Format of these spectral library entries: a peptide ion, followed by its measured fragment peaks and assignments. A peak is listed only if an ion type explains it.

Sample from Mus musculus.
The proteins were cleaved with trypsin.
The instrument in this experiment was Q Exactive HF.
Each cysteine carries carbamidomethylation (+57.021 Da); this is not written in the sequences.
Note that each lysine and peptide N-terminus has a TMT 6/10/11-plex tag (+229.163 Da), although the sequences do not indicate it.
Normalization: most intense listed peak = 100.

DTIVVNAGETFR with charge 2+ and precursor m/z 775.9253
102.055  6 (E immonium)
112.087  9 (R-17 immonium)
120.081  28 (F immonium)
158.093  21 (y1-17)
175.119  71 (y1)
186.087  10 (NA internal)
214.119  10 (VN internal)
215.140  6 (TI internal)
221.129  21 (TF-28 internal)
230.170  58 (cleaved tag)
249.124  12 (TF internal)
258.109  6 (AGE internal)
270.108  5 (GET-18 internal)
288.119  9 (GET internal)
305.161  22 (y2-17)
314.208  6 (TIV internal)
322.187  11 (y2)
345.197  73 (b1)
372.152  6 (NAGE internal)
406.208  11 (y3-17)
418.251  28 (a2)
423.235  28 (y3)
428.235  9 (b2-18)
446.245  68 (b2)
531.335  31 (a3)
541.318  9 (b3-18)
559.329  80 (b3)
592.274  6 (y5-17)
609.299  11 (y5)
630.403  11 (a4)
658.398  100 (b4)
680.337  12 (y6)
757.467  37 (b5)
794.379  15 (y7)
871.510  24 (b6)
893.451  27 (y8)
942.548  10 (b7)
992.518  31 (y9)
999.564  9 (b8)
1105.600  15 (y10)
1128.604  6 (b9)
1206.651  42 (y11)
Confidence in the match: 99%